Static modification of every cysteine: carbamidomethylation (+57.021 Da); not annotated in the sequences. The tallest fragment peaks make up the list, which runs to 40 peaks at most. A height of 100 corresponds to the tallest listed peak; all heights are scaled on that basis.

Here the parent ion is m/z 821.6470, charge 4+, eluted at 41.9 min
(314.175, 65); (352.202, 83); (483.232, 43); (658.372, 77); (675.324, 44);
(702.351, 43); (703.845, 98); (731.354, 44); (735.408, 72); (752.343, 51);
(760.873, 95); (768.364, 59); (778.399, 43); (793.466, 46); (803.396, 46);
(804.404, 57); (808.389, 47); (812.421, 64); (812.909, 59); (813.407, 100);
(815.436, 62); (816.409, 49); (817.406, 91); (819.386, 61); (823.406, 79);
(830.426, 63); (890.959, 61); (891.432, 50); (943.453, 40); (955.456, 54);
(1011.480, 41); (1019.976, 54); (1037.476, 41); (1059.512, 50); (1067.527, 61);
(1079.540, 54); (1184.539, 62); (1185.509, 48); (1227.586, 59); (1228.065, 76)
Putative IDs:
1) TIHMTFVPDEEVGGHQGM[+15.9949]ELFVQRPEFH [50%]
2) TIHMTFVP[+15.9949]DEEVGGHQGMELFVQRPEFH [5%]
3) anything else [45%]
The fragments leave the site open.
Observed mass: 3282.559 Da
Peaks accounted for, assuming the first:
813.41	y6
817.41	y13++
352.20	b3
812.42	b7-H2O
830.43	b7
1227.59	y21++
808.39	y13-H2O++
731.35	b6
483.23	b4

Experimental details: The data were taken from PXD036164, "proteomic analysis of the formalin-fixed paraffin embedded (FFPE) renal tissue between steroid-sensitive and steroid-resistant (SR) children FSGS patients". The analysed material came from Homo sapiens. Conditions of this sample: material: kidney biopsy, formalin-fixed paraffin-embedded; clinical group: focal segmental glomerulosclerosis (children). enzyme=trypsin. Acquisition details: instrument Q Exactive HF, fragmentation HCD.